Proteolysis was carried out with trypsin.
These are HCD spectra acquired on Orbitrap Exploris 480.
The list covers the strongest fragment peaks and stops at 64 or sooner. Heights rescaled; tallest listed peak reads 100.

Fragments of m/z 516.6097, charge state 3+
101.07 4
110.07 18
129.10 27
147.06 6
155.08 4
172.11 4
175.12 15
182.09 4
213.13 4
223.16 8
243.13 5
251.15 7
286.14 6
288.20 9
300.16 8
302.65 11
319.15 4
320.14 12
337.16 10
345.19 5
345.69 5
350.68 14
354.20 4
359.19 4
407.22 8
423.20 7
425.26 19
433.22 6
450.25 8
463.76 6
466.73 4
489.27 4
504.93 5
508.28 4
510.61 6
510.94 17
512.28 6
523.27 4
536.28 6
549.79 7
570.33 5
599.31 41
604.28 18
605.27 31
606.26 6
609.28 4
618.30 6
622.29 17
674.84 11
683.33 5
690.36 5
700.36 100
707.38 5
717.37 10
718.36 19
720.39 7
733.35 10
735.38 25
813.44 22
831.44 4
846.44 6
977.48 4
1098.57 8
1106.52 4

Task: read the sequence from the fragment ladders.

The precursor at m/z 516.6097 with charge 3+ has a neutral mass of 1546.807 Da.

Take water plus a proton (19.018) as the start and read the y series from the C-terminus:
y1 175.12: +156.10 = R
y2 288.20: +113.08 = L/I
y3 425.26: +137.06 = H
y ion 599.31: +174.05 = a gap (could be A + C, or S + S, in either order)
y ion 700.36: +101.05 = T
y ion 813.44: +113.08 = L/I
y ion 1098.57: +285.13 = a gap (could be E + R, or V + W, in either order)
Last y ion to MH+: 449.24 = an unresolved gap

b ladder (N-terminus first), start = proton (1.007):
b ion 337.16: +336.15 = an unresolved gap
b ion 450.25: +113.09 = L/I
b ion 622.29: +172.04 = a gap (could be D + G, in either order)
b ion 735.38: +113.09 = L/I

That gives (336.15 Da)L(172.04 Da)LLT(174.05 Da)HLR; these steps do not settle the rest. L stands for leucine or isoleucine, which have the same mass.

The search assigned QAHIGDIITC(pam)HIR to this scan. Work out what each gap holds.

The gap of 336.15 is QAH, calculated 336.155.
The gap of 172.04 is GD, calculated 172.048.
The gap of 174.05 is C(pam), calculated 174.046.
Total: 1546.804 Da calculated, 1546.807 Da from the precursor.

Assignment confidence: 90%
Peak labels: 175.12 y1+; 288.20 y2+; 425.26 y3+; 213.13 y3++; 599.31 y4+; 300.16 y4++; 700.36 y5+; 350.68 y5++; 813.44 y6+; 407.22 y6++; 463.76 y7++; 1098.57 y9+; 549.79 y9++; 337.16 b3+; 450.25 b4+; 622.29 b6+; 735.38 b7+; 683.33 y5-NH3+; 182.09 b2-H2O+; 319.15 b3-H2O+; 320.14 b3-NH3+; 433.22 b4-NH3+; 604.28 b6-H2O+; 605.27 b6-NH3+; 302.65 b6-H2O++; 717.37 b7-H2O+; 718.36 b7-NH3+; 359.19 b7-H2O++; 831.44 b8-NH3+; 101.07 a1+; 172.11 a2+; 707.38 a7+; 510.61 p-H2O+++; 510.94 p-NH3+++; 223.16 int HI-CO; 251.15 int HI; 286.14 int IGD; 423.20 int HIGD; 110.07 immonium H